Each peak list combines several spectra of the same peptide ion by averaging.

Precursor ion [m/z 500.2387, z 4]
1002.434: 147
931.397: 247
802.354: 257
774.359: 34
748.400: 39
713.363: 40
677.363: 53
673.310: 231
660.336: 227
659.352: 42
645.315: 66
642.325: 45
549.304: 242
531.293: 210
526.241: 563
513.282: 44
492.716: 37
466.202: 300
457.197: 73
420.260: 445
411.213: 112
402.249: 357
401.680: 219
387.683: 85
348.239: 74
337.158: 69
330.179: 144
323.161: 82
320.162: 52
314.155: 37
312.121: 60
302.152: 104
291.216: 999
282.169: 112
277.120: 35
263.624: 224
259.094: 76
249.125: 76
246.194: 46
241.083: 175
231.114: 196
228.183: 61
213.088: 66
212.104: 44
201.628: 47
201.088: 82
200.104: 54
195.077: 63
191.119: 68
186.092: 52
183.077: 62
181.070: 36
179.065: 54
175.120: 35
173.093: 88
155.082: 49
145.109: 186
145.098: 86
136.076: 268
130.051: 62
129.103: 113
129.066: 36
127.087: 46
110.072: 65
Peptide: [iTRAQ4plex]-HEDFEEAFTAQEEK[iTRAQ4plex] (prob. 0.99)
Molecular formula: C82[13C]6H128N20[15N]2O31
Matched intensity: 82%
Backbone bonds with an ion: 12 of 13
Order not shown by the fragments: F8-T9
Marked peaks:
291.216: y1
526.241: b3
420.260: y2
402.249: y2-H2O
466.202: b6++
802.354: b5
931.397: b6
549.304: y3
673.310: b4
660.336: y4-NH3
263.624: b3++
401.680: b5++
531.293: y3-H2O
231.114: FT-H2O internal
145.109: whole tag
241.083: EE-H2O internal
1002.434: b7
330.179: y4-H2O++
282.169: b1
411.213: b2
302.152: AFT-H2O internal
173.093: TA internal
145.098: TA-CO internal
201.088: EA internal
249.125: FT internal
259.094: EE internal
457.197: b6-H2O++
337.158: b4++
645.315: a4
110.072: immonium H
183.077: EA-H2O internal
200.104: AQ internal
677.363: y4
320.162: AFT internal
155.082: TA-H2O internal
201.628: y2-H2O++
659.352: y4-H2O
748.400: y5
492.716: b7-H2O++
277.120: FE internal
774.359: a5

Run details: The sample material stems from Plasmodium falciparum. The spectra were recorded with HCD fragmentation.